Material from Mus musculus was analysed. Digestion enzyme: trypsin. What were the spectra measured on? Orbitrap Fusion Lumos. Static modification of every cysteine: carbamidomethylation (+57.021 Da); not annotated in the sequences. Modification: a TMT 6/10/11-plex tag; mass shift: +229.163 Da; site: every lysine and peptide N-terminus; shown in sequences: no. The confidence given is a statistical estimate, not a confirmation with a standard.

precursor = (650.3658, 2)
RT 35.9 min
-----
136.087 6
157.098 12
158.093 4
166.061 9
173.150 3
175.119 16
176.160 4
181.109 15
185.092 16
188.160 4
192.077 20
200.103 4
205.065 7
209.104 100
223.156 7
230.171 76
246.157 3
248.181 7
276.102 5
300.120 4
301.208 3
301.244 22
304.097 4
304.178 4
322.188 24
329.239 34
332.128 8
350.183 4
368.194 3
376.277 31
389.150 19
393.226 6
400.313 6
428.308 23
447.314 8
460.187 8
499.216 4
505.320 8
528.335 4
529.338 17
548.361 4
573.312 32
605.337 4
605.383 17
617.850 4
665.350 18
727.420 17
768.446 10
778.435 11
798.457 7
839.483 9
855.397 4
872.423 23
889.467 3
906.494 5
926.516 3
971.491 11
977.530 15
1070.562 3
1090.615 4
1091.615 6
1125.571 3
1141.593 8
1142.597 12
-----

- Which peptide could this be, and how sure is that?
  VVPSDAQQAR (0.99)

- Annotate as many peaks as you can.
  cleaved tag (230.17), b1 (329.24), y5 (573.31), b2 (428.31), y8 (872.42), a1 (301.24), b5 (727.42), y1 (175.12), y9 (971.49), b6 (798.46), a2 (400.31), y8-NH3 (855.40), y1-NH3 (158.09), PSD internal (300.12), PSDAQ internal (499.22), y2 (246.16), b7 (926.52)

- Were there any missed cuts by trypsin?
  Missed sites: 0.